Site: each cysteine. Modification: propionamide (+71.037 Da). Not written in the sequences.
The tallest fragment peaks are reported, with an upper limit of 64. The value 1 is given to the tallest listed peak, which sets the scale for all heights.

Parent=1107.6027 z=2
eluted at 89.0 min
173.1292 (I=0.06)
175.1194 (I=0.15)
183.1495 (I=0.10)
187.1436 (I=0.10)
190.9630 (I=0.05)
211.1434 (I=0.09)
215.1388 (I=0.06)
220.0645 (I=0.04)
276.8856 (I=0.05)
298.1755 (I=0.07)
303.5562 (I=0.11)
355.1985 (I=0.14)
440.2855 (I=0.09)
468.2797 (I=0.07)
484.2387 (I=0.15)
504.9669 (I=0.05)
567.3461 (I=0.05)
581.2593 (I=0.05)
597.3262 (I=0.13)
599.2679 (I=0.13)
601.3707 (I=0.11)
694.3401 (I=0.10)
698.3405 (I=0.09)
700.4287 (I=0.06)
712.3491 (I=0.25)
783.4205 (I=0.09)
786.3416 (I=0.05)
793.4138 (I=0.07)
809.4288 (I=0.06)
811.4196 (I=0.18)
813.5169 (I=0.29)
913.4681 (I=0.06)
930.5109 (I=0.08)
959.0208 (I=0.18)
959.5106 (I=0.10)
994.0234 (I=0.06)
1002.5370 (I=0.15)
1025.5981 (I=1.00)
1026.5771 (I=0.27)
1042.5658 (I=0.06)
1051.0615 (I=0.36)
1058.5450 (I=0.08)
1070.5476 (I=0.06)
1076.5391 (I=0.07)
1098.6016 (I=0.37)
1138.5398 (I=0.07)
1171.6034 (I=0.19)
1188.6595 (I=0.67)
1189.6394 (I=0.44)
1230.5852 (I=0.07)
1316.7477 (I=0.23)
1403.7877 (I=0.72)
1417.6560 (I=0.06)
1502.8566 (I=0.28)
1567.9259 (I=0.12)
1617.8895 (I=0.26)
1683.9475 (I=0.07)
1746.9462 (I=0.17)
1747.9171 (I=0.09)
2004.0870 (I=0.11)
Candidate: LPSGLEDVSKYPDLVAELLR - confident, 99%
Formula: C100H164N24O32 | Calculated mass: 2213.1943 Da | Protein: Dipeptidase 1 (DPEP1, Q3SZM7) | Residues: 311-330 | Taxon: Bos taurus | Measured neutral mass: 2213.191 Da
Fragment ions: [(175.12, "y1"), (601.37, "y5"), (700.43, "y6"), (813.52, "y7"), (1025.60, "y9"), (1188.66, "y10"), (1316.75, "y11"), (1403.79, "y12"), (1502.86, "y13"), (1617.89, "y14"), (1746.95, "y15"), (930.51, "y16++"), (959.02, "y17++"), (2004.09, "y18"), (1002.54, "y18++"), (1051.06, "y19++"), (211.14, "b2"), (298.18, "b3"), (355.20, "b4"), (468.28, "b5"), (597.33, "b6"), (712.35, "b7"), (811.42, "b8"), (994.02, "y18-NH3++"), (694.34, "b7-H2O"), (793.41, "b8-H2O"), (1171.60, "b11-H2O"), (183.15, "a2"), (440.29, "a5"), (783.42, "a8"), (1098.60, "parent-H2O++"), (484.24, "int. PSGLE"), (599.27, "int. PSGLED")]

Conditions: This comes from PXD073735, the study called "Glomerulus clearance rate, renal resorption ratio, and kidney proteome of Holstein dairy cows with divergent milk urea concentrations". Species: Bos taurus. Enzyme used for proteolysis: trypsin. Analysis was carried out on Q Exactive HF.